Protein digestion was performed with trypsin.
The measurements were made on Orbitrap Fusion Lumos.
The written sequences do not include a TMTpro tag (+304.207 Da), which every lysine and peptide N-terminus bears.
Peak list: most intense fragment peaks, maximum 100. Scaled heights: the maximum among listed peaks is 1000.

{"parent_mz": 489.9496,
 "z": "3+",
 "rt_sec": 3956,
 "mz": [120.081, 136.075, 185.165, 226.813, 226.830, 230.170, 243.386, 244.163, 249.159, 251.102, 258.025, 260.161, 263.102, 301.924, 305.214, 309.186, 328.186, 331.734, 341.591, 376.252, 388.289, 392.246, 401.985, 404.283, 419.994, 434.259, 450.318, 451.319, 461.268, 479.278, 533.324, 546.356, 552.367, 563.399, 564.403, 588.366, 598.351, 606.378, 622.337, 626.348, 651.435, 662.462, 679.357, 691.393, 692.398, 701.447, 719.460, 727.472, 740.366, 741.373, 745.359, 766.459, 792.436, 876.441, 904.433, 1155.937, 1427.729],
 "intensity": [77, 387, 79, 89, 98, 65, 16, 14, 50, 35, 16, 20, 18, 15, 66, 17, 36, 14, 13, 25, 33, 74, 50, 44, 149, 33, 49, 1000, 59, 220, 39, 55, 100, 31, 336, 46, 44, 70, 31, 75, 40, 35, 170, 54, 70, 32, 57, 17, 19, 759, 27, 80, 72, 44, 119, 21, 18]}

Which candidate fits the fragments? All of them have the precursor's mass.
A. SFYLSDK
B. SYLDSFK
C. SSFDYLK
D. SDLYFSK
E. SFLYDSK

Best fit: C

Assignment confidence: 99%
Labelled peaks:
y1	451.319
y2	564.403
y3	727.472
b1	392.246
b2	479.278
b3	626.348
b4	741.373
b5	904.433
b2-H2O	461.268
a3	598.351
a5	876.441
int FD	263.102
Imm-F	120.081
Imm-Y	136.075
tag ion	305.214